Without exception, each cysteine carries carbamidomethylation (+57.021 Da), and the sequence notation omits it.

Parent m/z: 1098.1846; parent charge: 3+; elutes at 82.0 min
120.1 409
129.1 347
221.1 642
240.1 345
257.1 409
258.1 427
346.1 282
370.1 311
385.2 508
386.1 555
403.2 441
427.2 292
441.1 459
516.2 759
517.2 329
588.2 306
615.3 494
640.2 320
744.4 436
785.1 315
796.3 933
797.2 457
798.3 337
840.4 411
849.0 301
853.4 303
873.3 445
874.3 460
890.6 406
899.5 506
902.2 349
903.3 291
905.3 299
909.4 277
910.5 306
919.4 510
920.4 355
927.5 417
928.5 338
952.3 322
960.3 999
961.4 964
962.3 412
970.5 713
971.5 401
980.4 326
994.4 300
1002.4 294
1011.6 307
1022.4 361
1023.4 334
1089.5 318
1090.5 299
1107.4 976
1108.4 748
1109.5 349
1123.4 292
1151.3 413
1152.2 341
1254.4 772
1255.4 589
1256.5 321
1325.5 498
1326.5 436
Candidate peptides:
- TFNNYRPEECEQQTGLAFFSEEVLQQK (confidence 99%)
Formula: C144H214N38O49S | Species: Exaiptasia diaphana | Neutral mass: 3291.532 Da
Identified fragments:
  120.1 F immonium
  221.1 a2
  257.1 y2-H2O
  346.1 b3-NH3
  403.2 y3
  516.2 y4
  517.2 y4 isotope
  615.3 y5
  640.2 b5
  744.4 y6
  796.3 b6
  797.2 b6 isotope
  849.0 b13++
  873.3 y7
  899.5 b14++
  960.3 y8
  1022.4 b8
  1107.4 y9
  1108.4 y9 isotope
  1123.4 a9
  1151.3 b9
  1152.2 b9 isotope
  1254.4 y10
  1255.4 y10 isotope
  1325.5 y11
  1326.5 y11 isotope

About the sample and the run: Derived from Exaiptasia diaphana. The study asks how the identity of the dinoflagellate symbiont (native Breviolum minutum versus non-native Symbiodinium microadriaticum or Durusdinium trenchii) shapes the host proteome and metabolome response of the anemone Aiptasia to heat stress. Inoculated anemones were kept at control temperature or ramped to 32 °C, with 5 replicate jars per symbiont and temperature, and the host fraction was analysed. The sample: material: host tissue fraction (symbionts removed). Peptides were produced with trypsin as the protease. Spectra were recorded on Orbitrap Fusion Lumos using HCD fragmentation. Low-resolution MS/MS; allow 0.5 m/z on fragment masses.